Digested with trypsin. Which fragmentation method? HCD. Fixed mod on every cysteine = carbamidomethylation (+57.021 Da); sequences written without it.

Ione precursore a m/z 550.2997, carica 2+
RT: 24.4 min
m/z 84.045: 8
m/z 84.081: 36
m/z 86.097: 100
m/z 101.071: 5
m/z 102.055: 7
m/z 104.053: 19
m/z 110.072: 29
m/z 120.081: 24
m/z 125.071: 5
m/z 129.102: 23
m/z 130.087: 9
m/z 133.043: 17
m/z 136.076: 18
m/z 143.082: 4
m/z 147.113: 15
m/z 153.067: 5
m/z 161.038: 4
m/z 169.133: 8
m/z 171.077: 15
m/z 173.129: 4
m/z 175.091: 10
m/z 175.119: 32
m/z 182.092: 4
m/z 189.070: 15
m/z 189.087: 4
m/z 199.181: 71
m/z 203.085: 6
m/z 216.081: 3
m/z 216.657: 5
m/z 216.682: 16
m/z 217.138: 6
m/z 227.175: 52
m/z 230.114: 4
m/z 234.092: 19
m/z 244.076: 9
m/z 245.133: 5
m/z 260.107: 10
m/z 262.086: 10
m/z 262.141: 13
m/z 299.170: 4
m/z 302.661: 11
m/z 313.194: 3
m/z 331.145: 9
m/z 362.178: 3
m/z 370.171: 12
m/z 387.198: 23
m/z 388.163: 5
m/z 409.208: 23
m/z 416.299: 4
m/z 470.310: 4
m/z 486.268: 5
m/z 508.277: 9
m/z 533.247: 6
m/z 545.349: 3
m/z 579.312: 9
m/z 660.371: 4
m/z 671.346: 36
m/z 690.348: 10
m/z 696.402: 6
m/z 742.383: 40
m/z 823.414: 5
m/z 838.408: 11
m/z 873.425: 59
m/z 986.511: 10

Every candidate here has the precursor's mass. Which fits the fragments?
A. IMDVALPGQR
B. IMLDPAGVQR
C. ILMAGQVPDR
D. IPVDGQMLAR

C

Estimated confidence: confident
Ions assigned:
y(1): 175.119
y(3): 387.198
y(6): 671.346
y(7): 742.383
y(8): 873.425
y(9): 986.511
b(2): 227.175
y(3)-NH3: 370.171
a(2): 199.181
internal MA-CO: 175.091
internal MA: 203.085
internal LM-CO: 217.138
internal LM: 245.133
internal MAG: 260.107
internal MAGQ: 388.163
Imm-Q-NH3: 84.045
Imm-L/I: 86.097
Imm-Q: 101.071
Imm-M: 104.053
Apparently also in the isolation window: CTMQAVFDK/2 at m/z 550.25, with y(1) 147.113, b(2) 262.086, y(2) 262.141, y(3) 409.208, y(4) 508.277, y(5) 579.312, y(7) 838.408